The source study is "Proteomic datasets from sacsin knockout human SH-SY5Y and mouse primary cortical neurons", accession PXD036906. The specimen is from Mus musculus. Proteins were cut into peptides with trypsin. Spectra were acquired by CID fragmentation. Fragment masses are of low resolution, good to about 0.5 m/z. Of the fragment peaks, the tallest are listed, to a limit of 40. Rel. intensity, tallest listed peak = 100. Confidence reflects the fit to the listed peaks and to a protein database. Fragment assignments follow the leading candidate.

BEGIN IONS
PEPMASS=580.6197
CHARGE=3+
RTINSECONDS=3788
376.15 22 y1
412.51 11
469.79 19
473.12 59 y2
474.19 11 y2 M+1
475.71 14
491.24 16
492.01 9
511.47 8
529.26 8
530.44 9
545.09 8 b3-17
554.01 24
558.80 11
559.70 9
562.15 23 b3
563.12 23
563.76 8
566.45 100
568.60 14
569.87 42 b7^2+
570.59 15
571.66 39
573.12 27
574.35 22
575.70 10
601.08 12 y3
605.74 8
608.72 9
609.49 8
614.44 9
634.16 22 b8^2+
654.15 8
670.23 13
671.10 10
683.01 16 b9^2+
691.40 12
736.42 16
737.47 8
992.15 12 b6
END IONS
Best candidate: [TMT6plex]-DC[Carbamidomethyl]GEDWFQPK[TMT6plex]
Estimated confidence: near certain, 99%
PTMs: a TMT 6/10/11-plex tag on the N-terminus, carbamidomethylation on C2 and a TMT 6/10/11-plex tag on K10 | Elemental formula: C72[13C]8H116N16[15N]2O23S | Precursor error: -1.0 ppm | Share of listed intensity explained: 31% | Backbone bonds with an ion: 5 of 9 | Neutral mass: 1738.837 Da | Stretches of unproven order: D1-G3, E4-W6